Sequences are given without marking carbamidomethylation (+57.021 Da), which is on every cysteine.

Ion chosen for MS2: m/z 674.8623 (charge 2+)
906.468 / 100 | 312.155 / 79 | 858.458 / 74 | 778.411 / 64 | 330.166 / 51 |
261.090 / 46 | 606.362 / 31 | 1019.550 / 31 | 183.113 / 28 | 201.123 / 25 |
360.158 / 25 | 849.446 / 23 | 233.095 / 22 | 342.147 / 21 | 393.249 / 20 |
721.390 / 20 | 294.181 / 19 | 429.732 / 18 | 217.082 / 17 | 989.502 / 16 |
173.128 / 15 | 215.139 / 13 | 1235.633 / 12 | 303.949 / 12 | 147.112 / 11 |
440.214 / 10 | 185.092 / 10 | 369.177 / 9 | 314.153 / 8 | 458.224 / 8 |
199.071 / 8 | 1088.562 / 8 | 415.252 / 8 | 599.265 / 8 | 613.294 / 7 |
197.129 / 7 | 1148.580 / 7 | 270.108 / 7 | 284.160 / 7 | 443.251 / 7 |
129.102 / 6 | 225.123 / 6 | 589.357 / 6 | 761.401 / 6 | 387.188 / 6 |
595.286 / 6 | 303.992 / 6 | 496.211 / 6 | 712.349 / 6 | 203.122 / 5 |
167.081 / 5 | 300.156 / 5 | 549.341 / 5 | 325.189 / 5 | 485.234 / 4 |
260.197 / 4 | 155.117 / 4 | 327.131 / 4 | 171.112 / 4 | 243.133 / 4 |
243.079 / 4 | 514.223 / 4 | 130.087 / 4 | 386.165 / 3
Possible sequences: {"ISELGAGN[Deamidated]GGVVFK": 0.99}
Molecular formula: C60H97N15O20 | Share of listed intensity explained: 61% | Cleavages seen: 12 of 13 | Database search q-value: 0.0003 | Taxon: Homo sapiens | Precursor neutral mass: 1347.710 Da | Residues whose order the peaks leave open: G10-V11
Annotated peaks: 129.10: y_1-H2O, 130.09: y_1-NH3, 147.11: y_1, 171.11: internal LG, 173.13: a_2, 183.11: b_2-H2O, 199.07: internal SE-H2O, 201.12: b_2, 215.14: internal EL-CO, 217.08: internal SE, 225.12: internal EL-H2O, 243.13: internal EL, 294.18: y_2, 300.16: internal ELG, 312.16: b_3-H2O, 330.17: b_3, 387.19: internal SELG, 393.25: y_3, 415.25: a_4, 443.25: b_4, 549.34: y_5, 606.36: y_6, 721.39: y_7, 778.41: y_8, 849.45: y_9, 906.47: y_10, 1019.55: y_11, 1235.63: y_13

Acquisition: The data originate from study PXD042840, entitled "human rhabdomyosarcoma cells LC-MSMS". Species: Homo sapiens. Conditions of this sample: strain: RD cell line; EV-A71 strain H; material: cells; medium: DMEM with 2% FBS; treatment: EV-A71 infection + Pien Tze Huang; dose: 20 µg/mL Pien Tze Huang; MOI 0.01; time: 24 h. Peptides were generated by digestion with trypsin. MS/MS on Q Exactive HF, fragmentation by HCD.